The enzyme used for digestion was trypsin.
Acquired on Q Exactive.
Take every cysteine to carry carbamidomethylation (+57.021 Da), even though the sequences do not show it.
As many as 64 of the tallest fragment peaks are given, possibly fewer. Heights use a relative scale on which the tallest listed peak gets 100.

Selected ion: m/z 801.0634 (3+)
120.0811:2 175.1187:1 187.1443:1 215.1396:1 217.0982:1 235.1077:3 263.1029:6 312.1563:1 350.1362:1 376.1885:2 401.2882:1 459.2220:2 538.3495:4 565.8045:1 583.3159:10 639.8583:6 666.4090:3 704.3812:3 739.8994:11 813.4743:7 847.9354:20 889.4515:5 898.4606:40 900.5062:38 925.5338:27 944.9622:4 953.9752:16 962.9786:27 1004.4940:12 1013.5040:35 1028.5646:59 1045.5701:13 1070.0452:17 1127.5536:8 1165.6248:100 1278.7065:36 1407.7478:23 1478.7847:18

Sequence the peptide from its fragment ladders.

The precursor's neutral mass is 2400.168 Da, given m/z 801.0634 and charge 3+.

Series: y; read from: C-terminus; start: water plus a proton (19.018):
y1 175.1187: +156.1009 = R
y3 401.2882: +226.1695 = a gap consistent with L/I + L/I
y4 538.3495: +137.0613 = H
y5 666.4090: +128.0595 = Q
y6 813.4743: +147.0653 = F
y7 900.5062: +87.0319 = S
y8 1028.5646: +128.0584 = Q
y9 1165.6248: +137.0602 = H
y10 1278.7065: +113.0817 = L/I
y11 1407.7478: +129.0413 = E
y12 1478.7847: +71.0369 = A
What remains between the final y ion and the whole peptide (MH+)? 922.39 = a gap of unknown composition

Starting from a proton (1.007), the b series reads from the N-terminus:
b2 263.1029: +262.0956 = a gap that fits D + F, or M + M (order open)
b3 376.1885: +113.0856 = L/I

Between the cleavages of b 376.1885 and y 1478.7847, by the precursor mass: 547.21 = a gap of unknown composition

That gives <262.0956>L<547.21>AELHQSFQH<226.1695>R; these steps do not settle the rest. I and L are not distinguished.

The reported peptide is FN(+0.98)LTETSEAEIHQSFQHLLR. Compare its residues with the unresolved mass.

Gap 262.0956 -> FN(+0.98) (262.095)
Gap 547.21 -> TETSE (547.213)
Gap 226.1695 -> LL (226.168)
Peptide mass: 2400.171 Da (calculated).

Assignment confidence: very high
Assigned peaks:
| m/z | ion |
|---|---|
| 175.1187 | y1 +R |
| 401.2882 | y3 +LL |
| 538.3495 | y4 +H |
| 666.4090 | y5 +Q |
| 813.4743 | y6 +F |
| 900.5062 | y7 +S |
| 1028.5646 | y8 +Q |
| 1165.6248 | y9 +H |
| 583.3159 | y9^2 |
| 1278.7065 | y10 +I |
| 639.8583 | y10^2 |
| 1407.7478 | y11 +E |
| 704.3812 | y11^2 |
| 1478.7847 | y12 +A |
| 739.8994 | y12^2 |
| 847.9354 | y14^2 +SE |
| 898.4606 | y15^2 +T |
| 962.9786 | y16^2 +E |
| 1013.5040 | y17^2 +T |
| 1070.0452 | y18^2 +L |
| 1127.5536 | y19^2 +N(+0.98) |
| 263.1029 | b2 +FN(+0.98) |
| 376.1885 | b3 +L |
| 889.4515 | y15-H2O^2 |
| 953.9752 | y16-H2O^2 |
| 1004.4940 | y17-H2O^2 |
| 459.2220 | b4-H2O |
| 235.1077 | a2 |
| 187.1443 | LT-CO internal |
| 215.1396 | LT internal |
| 120.0811 | immonium F |